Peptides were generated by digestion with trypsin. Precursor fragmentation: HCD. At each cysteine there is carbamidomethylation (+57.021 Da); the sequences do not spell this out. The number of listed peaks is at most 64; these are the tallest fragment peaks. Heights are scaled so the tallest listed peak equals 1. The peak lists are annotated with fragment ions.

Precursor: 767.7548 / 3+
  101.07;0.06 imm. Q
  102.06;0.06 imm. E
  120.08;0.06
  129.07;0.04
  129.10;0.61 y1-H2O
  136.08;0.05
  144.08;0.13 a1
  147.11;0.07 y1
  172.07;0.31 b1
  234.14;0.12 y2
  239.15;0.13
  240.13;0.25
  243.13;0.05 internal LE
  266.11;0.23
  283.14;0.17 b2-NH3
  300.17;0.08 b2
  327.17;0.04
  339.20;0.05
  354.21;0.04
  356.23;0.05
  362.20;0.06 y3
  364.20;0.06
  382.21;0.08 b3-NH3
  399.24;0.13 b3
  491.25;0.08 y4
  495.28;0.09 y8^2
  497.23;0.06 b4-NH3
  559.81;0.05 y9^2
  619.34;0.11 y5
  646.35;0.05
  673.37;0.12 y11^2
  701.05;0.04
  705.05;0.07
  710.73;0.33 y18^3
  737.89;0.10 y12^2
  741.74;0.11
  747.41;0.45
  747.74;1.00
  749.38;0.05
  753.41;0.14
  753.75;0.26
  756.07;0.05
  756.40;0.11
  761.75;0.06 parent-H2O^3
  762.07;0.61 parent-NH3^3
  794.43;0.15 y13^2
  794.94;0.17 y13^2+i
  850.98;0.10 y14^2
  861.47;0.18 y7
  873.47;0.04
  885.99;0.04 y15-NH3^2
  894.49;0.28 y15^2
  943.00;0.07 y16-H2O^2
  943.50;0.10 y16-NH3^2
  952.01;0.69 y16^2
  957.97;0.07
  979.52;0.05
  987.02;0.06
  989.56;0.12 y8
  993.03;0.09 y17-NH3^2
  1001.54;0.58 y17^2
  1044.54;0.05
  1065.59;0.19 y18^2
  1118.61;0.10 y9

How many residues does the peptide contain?
Peptide length = 19 residues.

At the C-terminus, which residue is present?
Lysine, K.

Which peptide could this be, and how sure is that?
[Carbamyl]-QKVDSLLENLEKIEKEQSK
Match probability: 90%